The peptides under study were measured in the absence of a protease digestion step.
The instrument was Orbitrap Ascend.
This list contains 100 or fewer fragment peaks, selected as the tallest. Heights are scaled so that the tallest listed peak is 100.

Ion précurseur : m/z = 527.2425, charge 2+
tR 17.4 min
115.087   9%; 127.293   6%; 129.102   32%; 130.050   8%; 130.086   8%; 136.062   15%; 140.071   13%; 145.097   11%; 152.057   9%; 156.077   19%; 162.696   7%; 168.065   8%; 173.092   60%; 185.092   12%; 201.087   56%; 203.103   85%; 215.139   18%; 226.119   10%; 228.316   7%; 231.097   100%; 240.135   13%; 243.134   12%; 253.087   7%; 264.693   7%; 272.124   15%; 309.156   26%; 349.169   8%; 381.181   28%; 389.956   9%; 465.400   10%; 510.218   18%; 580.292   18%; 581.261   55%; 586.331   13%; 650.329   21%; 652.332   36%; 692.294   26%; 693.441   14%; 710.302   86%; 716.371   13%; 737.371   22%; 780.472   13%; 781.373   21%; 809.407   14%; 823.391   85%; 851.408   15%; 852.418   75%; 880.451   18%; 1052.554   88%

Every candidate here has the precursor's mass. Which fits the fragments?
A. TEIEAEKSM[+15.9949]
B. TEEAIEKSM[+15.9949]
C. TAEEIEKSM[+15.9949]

TEIEAEKSM[+15.9949], candidate A. How many b and y ions does each candidate match? 7 for A, 5 for B and 4 for C.

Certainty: 0.99
Labelled peaks: 231.097 = b(2) | 710.302 = y(6) | 823.391 = y(7) | 203.103 = a(2) | 581.261 = y(5) | 381.181 = y(3) | 692.294 = y(6)-H2O | 510.218 = y(4) | 253.087 = y(2)